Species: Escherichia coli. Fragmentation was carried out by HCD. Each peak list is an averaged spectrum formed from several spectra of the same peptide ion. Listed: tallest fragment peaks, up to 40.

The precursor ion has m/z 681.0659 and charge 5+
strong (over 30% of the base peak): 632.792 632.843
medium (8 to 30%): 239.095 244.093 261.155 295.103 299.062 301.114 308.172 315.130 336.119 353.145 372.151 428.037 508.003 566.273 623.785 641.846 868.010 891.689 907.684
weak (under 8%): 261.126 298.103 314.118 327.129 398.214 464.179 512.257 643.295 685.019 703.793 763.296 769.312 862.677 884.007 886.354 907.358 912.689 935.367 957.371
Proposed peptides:
1. YGDQAM[+15.9949]AGMDHSQMMGHMGHGNM[+15.9949]NHMNHGGK (prob. 20%)
2. YGDQAMAGMDHSQM[+15.9949]MGHMGHGNM[+15.9949]NHMNHGGK (prob. 15%)
3. YGDQAMAGMDHSQMM[+15.9949]GHMGHGNM[+15.9949]NHMNHGGK (prob. 15%)
4. YGDQAMAGM[+15.9949]DHSQMMGHMGHGNM[+15.9949]NHMNHGGK (prob. 15%)
Peak labels for the first candidate:
- 336.119: b(3)
- 261.155: y(3)
- 907.684: y(25)^3 M+1
- 643.295: y(6)
- 703.793: y(13)^2
- 398.214: y(4)
- 769.312: y(14)^2
- 512.257: y(5)
- 907.358: y(25)^3
- 464.179: b(4)